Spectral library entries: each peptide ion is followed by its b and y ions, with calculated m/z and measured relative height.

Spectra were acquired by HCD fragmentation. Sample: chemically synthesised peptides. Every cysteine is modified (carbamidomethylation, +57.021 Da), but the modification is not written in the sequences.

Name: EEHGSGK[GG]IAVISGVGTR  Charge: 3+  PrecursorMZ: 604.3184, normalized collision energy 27
175.119;2% y(1) / 259.092;1% b(2) / 333.188;7% y(3) / 345.201;3% y(7)++ / 394.735;1% y(8)++ / 396.151;6% b(3) / 420.186;8% b(7)++ / 432.257;5% y(4) / 453.173;2% b(4) / 476.728;11% b(8)++ /
489.278;34% y(5) / 512.246;24% b(9)++ / 540.205;3% b(5) / 561.781;28% b(10)++ / 576.310;100% y(6) / 597.226;4% b(6) / 618.323;8% b(11)++ / 661.839;3% b(12)++ / 689.394;96% y(7) / 708.402;2% y(14)++ /
776.931;3% y(15)++ / 788.462;48% y(8) / 839.364;16% b(7) / 859.500;38% y(9) / 952.448;11% b(8) / 972.584;6% y(10) / 1023.485;9% b(9) / 1122.554;7% b(10)

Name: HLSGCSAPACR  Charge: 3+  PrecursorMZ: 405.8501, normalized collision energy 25
175.119;3% y(1) / 251.150;5% b(2) / 252.123;33% y(4)++ / 278.121;2% b(5)++ / 335.150;3% y(2) / 395.204;5% b(4) / 406.187;16% y(3) / 503.239;100% y(4) / 555.234;7% b(5) / 574.277;4% y(5) /
642.266;19% b(6) / 661.309;3% y(6) / 713.304;6% b(7)

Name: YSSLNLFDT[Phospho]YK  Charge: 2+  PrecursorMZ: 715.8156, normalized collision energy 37
147.113;100% y(1) / 251.103;96% b(2) / 310.176;98% y(2) / 753.286;65% y(5) / 866.370;48% y(6)

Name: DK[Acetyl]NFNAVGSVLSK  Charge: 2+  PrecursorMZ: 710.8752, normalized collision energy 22
147.113;10% y(1) / 234.145;40% y(2) / 286.140;88% b(2) / 347.229;34% y(3) / 400.183;43% b(3) / 446.297;14% y(4) / 533.329;12% y(5) / 547.251;42% b(4) / 568.309;3% y(11)++ / 590.351;100% y(6) /
653.362;11% y(12)++ / 661.294;14% b(5) / 689.419;53% y(7) / 732.331;34% b(6) / 760.456;37% y(8) / 831.400;29% b(7) / 874.499;67% y(9) / 888.421;4% b(8) / 975.453;4% b(9) / 1021.568;41% y(10) /
1074.521;6% b(10) / 1135.611;92% y(11) / 1187.605;12% b(11) / 1274.638;4% b(12)

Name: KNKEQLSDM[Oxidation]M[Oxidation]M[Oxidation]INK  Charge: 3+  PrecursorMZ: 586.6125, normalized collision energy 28
147.113;40% y(1) / 243.145;5% b(2) / 261.156;65% y(2) / 314.674;28% b(5)++ / 371.216;25% b(6)++ / 374.240;18% y(3) / 408.177;37% y(6)++ / 414.732;27% b(7)++ / 465.690;32% y(7)++ / 472.246;20% b(8)++ /
500.283;14% b(4) / 509.206;38% y(8)++ / 521.275;23% y(4) / 545.763;14% b(9)++ / 565.748;10% y(9)++ / 619.281;21% b(10)++ / 628.341;92% b(5) / 668.311;45% y(5) / 692.799;37% b(11)++ / 741.425;61% b(6) /
749.341;25% b(12)++ / 806.362;13% b(13)++ / 815.346;42% y(6) / 828.457;23% b(7) / 930.373;83% y(7) / 943.484;23% b(8) / 1017.405;100% y(8) / 1090.520;6% b(9) / 1130.489;11% y(9)

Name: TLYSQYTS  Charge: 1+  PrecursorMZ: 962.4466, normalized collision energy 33
207.098;10% y(2) / 215.139;100% b(2) / 370.161;10% y(3) / 378.202;47% b(3) / 465.234;19% b(4) / 593.293;15% b(5) / 756.356;10% b(6)

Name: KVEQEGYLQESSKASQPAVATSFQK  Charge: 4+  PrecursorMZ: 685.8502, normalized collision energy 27
147.113;2% y(1) / 275.171;3% y(2) / 305.663;1% y(5)++ / 336.172;1% b(6)++ / 341.182;2% y(6)++ / 357.213;3% b(3) / 390.716;3% y(7)++ / 417.703;3% b(7)++ / 422.240;4% y(3) / 474.245;8% b(8)++ /
474.761;41% y(9)++ / 485.272;1% b(4) / 502.919;2% b(13)+++ / 509.272;9% y(4) / 526.598;1% b(14)+++ / 538.275;7% b(9)++ / 555.609;3% b(15)+++ / 555.953;2% y(16)+++ / 598.295;4% b(16)+++ / 598.639;4% y(17)+++ /
602.796;9% b(10)++ / 610.320;27% y(5) / 614.314;4% b(5) / 630.646;5% b(17)+++ / 646.312;2% b(11)++ / 654.325;4% b(18)+++ / 671.336;10% b(6) / 681.357;70% y(6) / 687.348;2% b(19)+++ / 725.388;2% y(14)++ /
753.875;1% b(13)++ / 768.904;10% y(15)++ / 780.425;71% y(7) / 789.394;7% b(14)++ / 832.910;13% b(15)++ / 833.426;24% y(16)++ / 834.399;39% b(7) / 851.462;10% y(8) / 871.433;2% y(24)+++ / 896.939;95% b(16)++ /
897.455;100% y(17)++ / 947.483;19% b(8) / 948.515;34% y(9) / 953.997;2% y(18)++ / 980.984;29% b(18)++ / 1030.518;3% b(19)++ / 1075.542;6% b(9) / 1204.584;4% b(10) / 1291.616;2% b(11) / 1378.649;2% b(12)

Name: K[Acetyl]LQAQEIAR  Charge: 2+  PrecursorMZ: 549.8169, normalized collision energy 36
175.119;22% y(1) / 242.150;4% b(4)++ / 246.156;9% y(2) / 284.197;18% b(2) / 359.240;12% y(3) / 412.255;9% b(3) / 488.283;12% y(4) / 616.341;20% y(5) / 687.378;50% y(6) / 815.437;100% y(7) /
928.521;34% y(8)

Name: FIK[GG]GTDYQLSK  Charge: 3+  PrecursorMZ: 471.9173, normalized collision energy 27
147.113;35% y(1) / 234.145;58% y(2) / 261.160;43% b(2) / 319.679;15% y(5)++ / 347.229;84% y(3) / 475.287;61% y(4) / 503.298;20% b(3) / 577.296;100% y(9)++ / 633.838;21% y(10)++ / 638.351;64% y(5) /
753.378;48% y(6) / 776.394;19% b(6) / 854.425;9% y(7) / 911.447;56% y(8)

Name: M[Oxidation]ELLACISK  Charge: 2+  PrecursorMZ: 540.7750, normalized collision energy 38
147.113;37% y(1) / 234.145;100% y(2) / 277.085;74% b(2) / 347.229;44% y(3) / 390.169;71% b(3) / 503.253;6% b(4) / 507.260;64% y(4) / 574.291;4% b(5) / 578.297;96% y(5) / 691.381;80% y(6) /
804.465;34% y(7) / 933.507;8% y(8)

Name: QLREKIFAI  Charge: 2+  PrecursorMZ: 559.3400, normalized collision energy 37
132.102;39% y(1) / 203.139;39% y(2) / 242.150;8% b(2) / 350.207;4% y(3) / 384.740;16% b(6)++ / 398.251;18% b(3) / 458.274;12% b(7)++ / 493.793;6% b(8)++ / 527.294;22% b(4) / 655.389;100% b(5) /
768.473;52% b(6) / 915.541;22% b(7) / 986.578;9% b(8)

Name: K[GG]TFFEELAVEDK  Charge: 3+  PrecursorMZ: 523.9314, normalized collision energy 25
147.113;4% y(1) / 262.140;12% y(2) / 281.148;7% y(5)++ / 337.690;14% y(6)++ / 344.193;5% b(2) / 384.190;4% b(5)++ / 391.182;16% y(3) / 448.711;11% b(6)++ / 490.251;52% y(4) / 491.261;27% b(3) /
505.253;7% b(7)++ / 540.772;6% b(8)++ / 561.288;100% y(5) / 638.330;23% b(4) / 674.372;44% y(6) / 767.372;27% b(5) / 803.415;23% y(7) / 896.415;80% b(6) / 932.457;6% y(8) / 1009.499;7% b(7) /
1080.536;5% b(8)

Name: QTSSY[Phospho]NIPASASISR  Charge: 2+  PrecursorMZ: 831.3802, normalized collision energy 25
230.114;5% b(2) / 262.151;3% y(2) / 375.235;1% y(3) / 462.267;5% y(4) / 533.304;2% y(5) / 620.336;5% y(6) / 691.373;3% y(7) / 716.827;3% y(13)++ / 761.250;2% b(6) / 788.426;100% y(8) /
874.334;6% b(7) / 901.510;4% y(9) / 1015.553;6% y(10) / 1258.583;2% y(11) / 1345.615;5% y(12) / 1432.647;6% y(13)

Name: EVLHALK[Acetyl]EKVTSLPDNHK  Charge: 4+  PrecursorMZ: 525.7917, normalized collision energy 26
147.113;4% y(1) / 199.611;1% y(3)++ / 229.118;5% b(2) / 240.134;1% b(4)++ / 284.172;2% y(2) / 305.651;75% y(5)++ / 362.193;3% y(6)++ / 398.215;5% y(3) / 479.261;1% b(4) / 513.242;10% y(4) /
541.302;3% y(14)+++ / 545.816;1% b(9)++ / 550.298;2% b(5) / 586.988;11% y(15)+++ / 595.351;4% b(10)++ / 610.294;100% y(5) / 624.683;18% y(16)+++ / 634.336;1% y(11)++ / 645.874;5% b(11)++ / 652.018;2% b(17)+++ /
657.706;1% y(17)+++ / 663.382;6% b(6) / 689.390;28% b(12)++ / 745.932;8% b(13)++ / 811.449;3% y(14)++ / 833.488;5% b(7) / 962.531;9% b(8)